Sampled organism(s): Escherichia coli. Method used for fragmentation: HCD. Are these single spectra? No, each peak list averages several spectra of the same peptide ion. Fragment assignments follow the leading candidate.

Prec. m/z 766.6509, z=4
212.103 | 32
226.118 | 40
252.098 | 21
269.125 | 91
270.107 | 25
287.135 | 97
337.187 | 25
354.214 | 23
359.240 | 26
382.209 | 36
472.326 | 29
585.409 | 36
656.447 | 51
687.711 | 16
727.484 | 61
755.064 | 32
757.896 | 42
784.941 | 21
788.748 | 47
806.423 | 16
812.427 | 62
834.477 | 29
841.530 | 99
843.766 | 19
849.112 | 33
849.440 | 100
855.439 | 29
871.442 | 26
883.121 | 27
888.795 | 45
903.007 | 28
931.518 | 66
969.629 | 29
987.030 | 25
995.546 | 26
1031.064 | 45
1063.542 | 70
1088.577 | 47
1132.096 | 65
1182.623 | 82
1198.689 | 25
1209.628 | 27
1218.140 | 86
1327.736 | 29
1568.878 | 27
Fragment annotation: 359.240 (y3+), 472.326 (y4+), 585.409 (y5+), 656.447 (y6+), 727.484 (y7+), 841.530 (y8+), 969.629 (y9+), 1198.689 (y11+), 1327.736 (y12+), 1568.878 (y14+), 784.941 (y14++), 834.477 (y15++), 903.007 (y16++), 931.518 (y17++), 995.546 (y18++), 1031.064 (y19++), 687.711 (y19+++), 1088.577 (y20++), 1132.096 (y21++), 755.064 (y21+++), 1182.623 (y22++), 788.748 (y22+++), 1218.140 (y23++), 812.427 (y23+++), 888.795 (y25+++), 287.135 (b3+), 987.030 (y18-NH3++), 1209.628 (y23-NH3++), 269.125 (b3-H2O+), 270.107 (b3-NH3+), 382.209 (b4-H2O+)
Best candidate: GQTLTQATSDAQGHVQLENDKNAALLLAR (near certain, 99%)
Mods: none; Explained intensity: 74%; Backbone bonds with an ion: 21 of 28; Source protein: Alpha-2-macroglobulin (yfhM, P76578); Protein positions: 328-356; Order taken from the database: G1-T3, T5-Q6, Q16-L17, N19-D20, L27-R29